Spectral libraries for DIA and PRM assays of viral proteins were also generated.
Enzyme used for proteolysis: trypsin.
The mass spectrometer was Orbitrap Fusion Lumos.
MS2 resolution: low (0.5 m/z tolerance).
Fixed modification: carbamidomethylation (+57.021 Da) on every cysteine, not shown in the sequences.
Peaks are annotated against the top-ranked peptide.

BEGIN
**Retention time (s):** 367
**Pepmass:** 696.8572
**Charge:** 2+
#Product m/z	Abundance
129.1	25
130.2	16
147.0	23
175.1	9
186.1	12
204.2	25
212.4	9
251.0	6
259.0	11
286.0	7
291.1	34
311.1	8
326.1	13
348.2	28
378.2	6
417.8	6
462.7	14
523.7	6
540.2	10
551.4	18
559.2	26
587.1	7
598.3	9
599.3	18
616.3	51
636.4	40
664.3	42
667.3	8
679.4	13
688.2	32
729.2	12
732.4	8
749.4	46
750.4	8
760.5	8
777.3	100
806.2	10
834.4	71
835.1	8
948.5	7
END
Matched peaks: 777.3 b(6); 834.4 b(7); 616.3 y(7); 664.3 b(5); 636.4 a(5); 291.1 y(3); 688.2 prec-H2O++; 348.2 y(4); 559.2 y(6); 204.2 y(2); 129.1 a(1) or y(1)-H2O; 147.0 y(1); 599.3 y(7)-NH3; 551.4 b(4); 729.2 y(8); 186.1 y(2)-H2O; 598.3 y(7)-H2O; 760.5 b(6)-NH3; 286.0 b(2)-H2O; 417.8 b(7)++
Best candidate: RFSCIIGPNGSGK
Confidence: 99%
Mods: only the fixed ones
Molecular formula: C59H97N19O18S
Precursor error: +1.3 ppm
Share of listed intensity explained: 73%
Bond coverage: 8 of 12
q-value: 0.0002